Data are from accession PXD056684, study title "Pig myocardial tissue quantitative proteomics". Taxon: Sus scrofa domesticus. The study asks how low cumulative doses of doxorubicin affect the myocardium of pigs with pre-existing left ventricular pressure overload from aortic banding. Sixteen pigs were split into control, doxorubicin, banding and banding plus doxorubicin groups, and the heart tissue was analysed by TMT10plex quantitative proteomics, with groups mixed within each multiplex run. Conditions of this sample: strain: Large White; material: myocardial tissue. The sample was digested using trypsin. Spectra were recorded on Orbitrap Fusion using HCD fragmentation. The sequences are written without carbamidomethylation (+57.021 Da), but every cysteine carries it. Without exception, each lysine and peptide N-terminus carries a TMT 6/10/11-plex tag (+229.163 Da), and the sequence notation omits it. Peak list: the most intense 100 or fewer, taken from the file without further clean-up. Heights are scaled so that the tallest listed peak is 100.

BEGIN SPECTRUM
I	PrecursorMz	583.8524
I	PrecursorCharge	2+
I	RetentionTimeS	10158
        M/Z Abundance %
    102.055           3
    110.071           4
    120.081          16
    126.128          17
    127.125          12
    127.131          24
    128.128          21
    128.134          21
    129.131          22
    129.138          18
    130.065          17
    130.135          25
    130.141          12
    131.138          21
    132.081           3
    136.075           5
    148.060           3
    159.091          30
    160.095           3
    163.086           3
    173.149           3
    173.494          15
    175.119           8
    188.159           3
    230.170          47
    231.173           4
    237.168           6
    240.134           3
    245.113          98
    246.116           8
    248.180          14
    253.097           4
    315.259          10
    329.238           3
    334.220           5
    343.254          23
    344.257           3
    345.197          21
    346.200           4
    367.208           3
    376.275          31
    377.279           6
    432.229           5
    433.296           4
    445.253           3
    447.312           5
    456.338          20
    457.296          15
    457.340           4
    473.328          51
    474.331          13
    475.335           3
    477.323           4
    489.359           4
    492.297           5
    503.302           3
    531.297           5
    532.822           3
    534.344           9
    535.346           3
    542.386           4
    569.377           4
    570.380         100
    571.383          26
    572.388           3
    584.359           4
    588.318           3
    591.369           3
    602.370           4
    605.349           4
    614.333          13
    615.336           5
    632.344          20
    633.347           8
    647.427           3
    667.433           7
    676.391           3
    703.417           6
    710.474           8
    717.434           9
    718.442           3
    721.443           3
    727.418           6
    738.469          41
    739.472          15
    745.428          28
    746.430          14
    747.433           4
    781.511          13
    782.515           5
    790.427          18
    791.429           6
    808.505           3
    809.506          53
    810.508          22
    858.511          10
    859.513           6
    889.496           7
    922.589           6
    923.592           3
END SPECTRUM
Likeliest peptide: ILNPAAIPE
Confidence: 0.99
Other possibilities: none
Molecular formula: C51[13C]4H92N11[15N]O15; Calculated monoisotopic mass: 1165.6910 Da; Mass error: -0.6 ppm; Share of listed intensity explained: 58%; Cleavages seen: 8 of 8; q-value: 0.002; Neutral mass: 1165.690 Da; Termini: one end was not made by the enzyme; Order not fixed by the main ion series: none
Fragment ions: y1+ at 148.060; y2+ at 245.113; b1+ at 343.254; b2+ at 456.338; b3+ at 570.380; b4+ at 667.433; b5+ at 738.469; b6+ at 809.506; b7+ at 922.589; b5-NH3+ at 721.443; a1+ at 315.259; a3+ at 542.386; a5+ at 710.474; a6+ at 781.511; internal PAA at 240.134; Imm-E at 102.055; cleaved tag at 230.170; reporter at 126.128; reporter at 127.125; reporter at 127.131; reporter at 128.128; reporter at 128.134; reporter at 129.131; reporter at 129.138; reporter at 130.135; reporter at 130.141; reporter at 131.138; cleaved tag 13C at 231.173; y2+ 13C at 246.116; b1+ 13C at 344.257; b2+ 13C at 457.340; b3+ 13C at 571.383; b3+ 13C2 at 572.388; b5+ 13C at 739.472; a6+ 13C at 782.515; b6+ 13C at 810.508; b7+ 13C at 923.592